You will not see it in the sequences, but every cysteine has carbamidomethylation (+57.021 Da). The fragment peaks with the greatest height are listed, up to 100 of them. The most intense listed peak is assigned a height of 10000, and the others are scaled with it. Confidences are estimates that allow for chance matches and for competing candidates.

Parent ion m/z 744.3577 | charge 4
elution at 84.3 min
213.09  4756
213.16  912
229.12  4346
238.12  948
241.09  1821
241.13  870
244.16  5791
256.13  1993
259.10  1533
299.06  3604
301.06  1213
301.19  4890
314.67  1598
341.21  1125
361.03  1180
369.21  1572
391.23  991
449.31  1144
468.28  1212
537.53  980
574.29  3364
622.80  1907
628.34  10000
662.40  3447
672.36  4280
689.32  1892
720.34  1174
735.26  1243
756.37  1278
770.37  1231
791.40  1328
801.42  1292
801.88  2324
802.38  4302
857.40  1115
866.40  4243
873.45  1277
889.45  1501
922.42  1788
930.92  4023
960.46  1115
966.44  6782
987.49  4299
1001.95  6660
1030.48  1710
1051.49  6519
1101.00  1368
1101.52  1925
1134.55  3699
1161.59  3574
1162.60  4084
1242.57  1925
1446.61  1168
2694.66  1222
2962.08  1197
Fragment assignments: 213.16 internal LV; 229.12 internal LD; 238.12 internal PAS-H2O; 241.09 b3-H2O; 244.16 y2; 256.13 internal PAS; 259.10 b3; 301.19 y3; 341.21 internal VVAA; 369.21 internal PASL; 468.28 internal PASLV; 574.29 y5; 689.32 y6; 756.37 b8-H2O; 801.88 y14^2; 802.38 y14^2 iso1; 866.40 y15^2; 873.45 b9; 889.45 y8; 930.92 y16^2; 966.44 y17^2; 1001.95 y18^2; 1051.49 y19^2; 1134.55 b22-H2O^2; 1242.57 y11-H2O
Putative peptide: GNSFPASLVVAAEEGEREQNSLDSWGPK
Probability: 90%
PTMs: none; Chemical formula: C128H196N36O46; Explained intensity: 53%; Bond coverage: 12 of 27; Protein's organism: Homo sapiens; Neutral mass: 2973.402 Da; Order not shown by the fragments: G1-S3, F4-V9, G15-N20, S21-L22, S24-W25, P27-K28

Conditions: Sample organism: Homo sapiens. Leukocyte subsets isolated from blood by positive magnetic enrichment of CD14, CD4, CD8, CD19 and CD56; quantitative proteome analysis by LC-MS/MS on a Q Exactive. Sample details: clinical group: rheumatoid arthritis; material: CD56+ NK cells; method: LC-MS/MS Q Exactive. Digested with trypsin. Method used for fragmentation: HCD.